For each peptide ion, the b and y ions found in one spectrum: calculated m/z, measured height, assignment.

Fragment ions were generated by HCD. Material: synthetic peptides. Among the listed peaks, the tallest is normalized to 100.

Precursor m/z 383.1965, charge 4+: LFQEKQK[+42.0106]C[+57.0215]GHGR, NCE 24
[472.898,100] "y11³⁺"
[571.280,49] "y9²⁺"
[423.875,18] "y10³⁺"
[426.221,14] "y4"
[506.759,14] "y8²⁺"
[586.251,11] "y5"
[635.309,9] "y10²⁺"
[232.140,7] "y2"
[378.682,7] "y6²⁺"
[261.160,6] "b2"
[369.199,6] "y3"
[442.711,5] "y7²⁺"
[338.175,4] "y8³⁺"
[884.416,4] "y7"
[185.103,3] "y3²⁺"
[293.629,3] "y5²⁺"
[756.357,3] "y6"
[381.189,2] "y9³⁺"

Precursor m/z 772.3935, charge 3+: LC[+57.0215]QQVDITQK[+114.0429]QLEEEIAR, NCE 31
[746.368,100] "y6"
[859.452,98] "y7"
[987.511,76] "y8"
[274.122,73] "b2"
[617.325,51] "y5"
[729.881,42] "y11²⁺"
[1229.648,40] "y9"
[615.328,28] "y9²⁺"
[843.936,26] "y13²⁺"
[246.156,25] "y2"
[1458.755,23] "y11"
[175.119,22] "y1"
[488.283,22] "y4"
[530.239,21] "b4"
[893.471,20] "y14²⁺"
[402.181,19] "b3"
[1357.707,18] "y10"
[359.240,17] "y3"
[744.334,17] "b6"
[679.357,15] "y10²⁺"
[1021.529,12] "y16²⁺"
[629.308,10] "b5"
[786.423,8] "y12²⁺"
[857.419,8] "b7"
[957.500,7] "y15²⁺"
[728.864,4] "b11²⁺"
[1101.545,4] "y17²⁺"

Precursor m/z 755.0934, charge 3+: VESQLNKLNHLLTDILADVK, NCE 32
[246.181,100] "y2"
[987.572,100] "y9"
[229.118,92] "b2"
[874.488,76] "y8"
[1018.081,70] "y18²⁺"
[147.113,54] "y1"
[1009.549,51] "b18²⁺"
[582.312,46] "b10²⁺"
[803.433,41] "b14²⁺"
[853.994,41] "y15²⁺"
[910.536,38] "y16²⁺"
[638.854,32] "b11²⁺"
[1100.656,32] "y10"
[859.975,30] "b15²⁺"
[361.208,22] "y3"
[658.413,22] "y6"
[773.440,22] "y7"
[1026.558,22] "b9"
[1082.602,22] "y19²⁺"
[432.245,16] "y4"
[316.150,14] "b3"
[545.329,14] "y5"
[619.361,14] "y11²⁺"
[695.396,14] "b12²⁺"
[745.920,14] "b13²⁺"
[799.431,11] "b7"
[444.209,5] "b4"
[557.293,5] "b5"
[676.383,5] "y12²⁺"
[916.517,5] "b16²⁺"
[1163.617,5] "b10"

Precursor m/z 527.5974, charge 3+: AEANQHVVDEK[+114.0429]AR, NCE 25
[690.853,100] "y11²⁺"
[201.087,20] "b2"
[755.374,13] "y12²⁺"
[655.334,12] "y10²⁺"
[732.363,8] "y5"
[831.432,6] "y6"
[534.283,3] "y8²⁺"
[617.337,3] "y4"
[272.124,2] "b3"
[375.680,2] "b7²⁺"
[488.294,2] "y3"
[598.313,2] "y9²⁺"
[930.500,2] "y7"
[246.156,1] "y2"
[366.685,1] "y5²⁺"
[425.214,1] "b8²⁺"
[651.284,1] "b6"
[750.353,1] "b7"

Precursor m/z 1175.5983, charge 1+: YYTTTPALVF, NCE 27
[546.329,100] "y5"
[428.182,16] "b3"
[327.134,13] "b2"
[647.376,12] "y6"
[630.277,9] "b5"
[911.451,9] "b8"
[1010.519,8] "b9"
[798.367,5] "b7"
[378.239,4] "y3"
[529.229,3] "b4"
[265.155,2] "y2"

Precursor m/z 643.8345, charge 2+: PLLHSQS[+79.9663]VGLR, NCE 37
[211.144,100] "b2"
[175.119,42] "y1"
[444.293,20] "y4"
[324.228,17] "b3"
[288.203,11] "y2"
[826.382,11] "y7"
[345.224,9] "y3"
[482.224,6] "y8²⁺"

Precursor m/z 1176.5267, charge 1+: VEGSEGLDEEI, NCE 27
[787.347,100] "b8"
[1045.432,97] "b10"
[916.389,80] "b9"
[559.236,79] "b6"
[672.320,65] "b7"
[948.416,43] "y9"
[286.140,30] "b3"
[502.214,29] "b5"
[229.118,27] "b2"
[675.320,26] "y6"

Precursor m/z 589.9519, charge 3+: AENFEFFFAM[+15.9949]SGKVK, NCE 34
[201.087,100] "b2"
[883.471,84] "y8"
[736.402,82] "y7"
[1030.539,56] "y9"
[518.330,44] "y5"
[665.365,40] "y6"
[589.307,39] "y10²⁺"
[1177.607,37] "y10"
[147.113,30] "y1"
[515.773,30] "y9²⁺"
[315.130,23] "b3"
[442.239,21] "y8²⁺"
[246.181,18] "y2"
[431.298,16] "y4"
[653.829,16] "y11²⁺"
[727.363,16] "y12²⁺"
[784.384,16] "y13²⁺"
[1306.650,14] "y11"
[368.705,9] "y7²⁺"
[333.186,7] "y6²⁺"
[374.276,5] "y3"
[462.198,5] "b4"
[738.309,5] "b6"
[848.906,4] "y14²⁺"

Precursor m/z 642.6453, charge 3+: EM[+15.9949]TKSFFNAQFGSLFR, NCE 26
[726.393,100] "y6"
[579.325,74] "y5"
[854.452,37] "y7"
[925.489,12] "y8"
[522.303,10] "y4"
[536.742,10] "b9²⁺"
[600.771,7] "b10²⁺"
[825.425,7] "y14²⁺"
[363.700,6] "y6²⁺"
[1072.477,6] "b9"
[435.271,5] "y3"
[175.119,4] "y1"
[322.187,4] "y2"
[427.730,4] "y7²⁺"
[674.306,4] "b11²⁺"
[887.397,4] "b7"
[1039.532,4] "y9"
[277.085,3] "b2"
[501.223,3] "b8²⁺"
[740.328,3] "b6"
[1001.440,3] "b8"
[1200.535,3] "b10"